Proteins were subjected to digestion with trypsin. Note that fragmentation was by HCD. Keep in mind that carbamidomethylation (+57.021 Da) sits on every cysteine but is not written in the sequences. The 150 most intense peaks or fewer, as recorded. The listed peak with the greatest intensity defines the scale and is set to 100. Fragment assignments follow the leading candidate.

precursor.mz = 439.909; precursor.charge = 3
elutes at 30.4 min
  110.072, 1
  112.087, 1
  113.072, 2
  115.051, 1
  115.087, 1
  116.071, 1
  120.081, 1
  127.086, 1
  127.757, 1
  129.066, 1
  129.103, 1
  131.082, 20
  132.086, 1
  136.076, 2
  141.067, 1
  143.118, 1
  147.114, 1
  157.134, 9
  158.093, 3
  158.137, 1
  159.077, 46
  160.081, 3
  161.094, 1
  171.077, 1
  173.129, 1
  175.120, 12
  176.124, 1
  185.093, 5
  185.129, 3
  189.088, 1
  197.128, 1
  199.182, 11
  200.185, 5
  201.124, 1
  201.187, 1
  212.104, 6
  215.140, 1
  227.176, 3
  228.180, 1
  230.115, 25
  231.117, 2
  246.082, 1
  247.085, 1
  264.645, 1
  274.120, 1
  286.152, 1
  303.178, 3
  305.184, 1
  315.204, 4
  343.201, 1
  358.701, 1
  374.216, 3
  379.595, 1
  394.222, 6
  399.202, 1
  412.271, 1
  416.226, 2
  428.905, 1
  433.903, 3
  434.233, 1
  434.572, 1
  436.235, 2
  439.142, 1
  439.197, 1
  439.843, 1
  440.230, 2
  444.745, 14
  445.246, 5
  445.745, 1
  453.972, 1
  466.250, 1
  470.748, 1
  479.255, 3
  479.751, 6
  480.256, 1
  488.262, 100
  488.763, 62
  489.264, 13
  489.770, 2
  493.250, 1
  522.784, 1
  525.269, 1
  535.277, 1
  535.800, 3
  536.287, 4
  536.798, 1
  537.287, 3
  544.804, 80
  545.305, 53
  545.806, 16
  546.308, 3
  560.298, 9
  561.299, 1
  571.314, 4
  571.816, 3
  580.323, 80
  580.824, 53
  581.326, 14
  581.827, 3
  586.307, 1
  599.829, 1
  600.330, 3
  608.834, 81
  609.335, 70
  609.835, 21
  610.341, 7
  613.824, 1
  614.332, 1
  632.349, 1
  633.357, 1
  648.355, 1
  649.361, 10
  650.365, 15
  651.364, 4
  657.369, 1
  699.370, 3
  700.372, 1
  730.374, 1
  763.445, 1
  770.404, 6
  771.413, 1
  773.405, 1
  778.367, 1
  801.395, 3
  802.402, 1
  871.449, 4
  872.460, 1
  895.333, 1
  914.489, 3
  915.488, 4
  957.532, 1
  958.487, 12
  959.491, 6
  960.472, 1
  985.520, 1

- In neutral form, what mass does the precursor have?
  Mass (neutral) 1316.705 Da, computed as (m/z − 1.00728) × 3.

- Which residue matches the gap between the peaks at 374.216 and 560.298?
  Here the gap is 186.082, a match for tryptophan (W) with its residue mass of 186.079.

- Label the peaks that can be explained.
  y1 175.120
y3 303.178
y4 374.216
y5 560.298
y6^2 358.701
y7^2 394.222
y8^2 444.745
y9^2 488.262
y10^2 544.804
y11^2 580.323
y12^2 608.834
b2 159.077
b3 230.115
b4 343.201
y1-NH3 158.093
y3-NH3 286.152
y6-NH3 699.370
y7-NH3 770.404
y8-NH3 871.449
y8-NH3^2 436.235
y9-NH3 958.487
y9-H2O^2 479.255
y9-NH3^2 479.751
y10-H2O^2 535.800
y10-NH3^2 536.287
y11-H2O^2 571.314
y12-H2O^2 599.829
b2-H2O 141.067
b3-H2O 212.104
a2 131.082
a4 315.204
prec-H2O^3 433.903
GA internal 129.066
AI-CO internal 157.134
ST-CO internal 161.094
ST-H2O internal 171.077
IS-CO internal 173.129
AI internal 185.129
ST internal 189.088
IS internal 201.124
STAR internal 416.226
immonium R-NH3 112.087
a2 isotope 132.086
AI-CO internal isotope 158.137
b2 isotope 160.081
y1 isotope 176.124
b3 isotope 231.117
y8^2 isotope 445.246
y8^2 2nd isotope 445.745
y9-NH3^2 isotope 480.256
y9^2 isotope 488.763
y9^2 2nd isotope 489.264
y9^2 3rd isotope 489.770
y10^2 isotope 545.305
y10^2 2nd isotope 545.806
y10^2 3rd isotope 546.308
y5 isotope 561.299
y11-H2O^2 isotope 571.816
y11^2 isotope 580.824
y11^2 2nd isotope 581.326
y11^2 3rd isotope 581.827
y12^2 isotope 609.335
y12^2 2nd isotope 609.835
y12^2 3rd isotope 610.341
y6-NH3 isotope 700.372
y7-NH3 isotope 771.413
y8-NH3 isotope 872.460
y9-NH3 isotope 959.491

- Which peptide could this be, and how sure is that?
  TGAISTARWAGAR (high)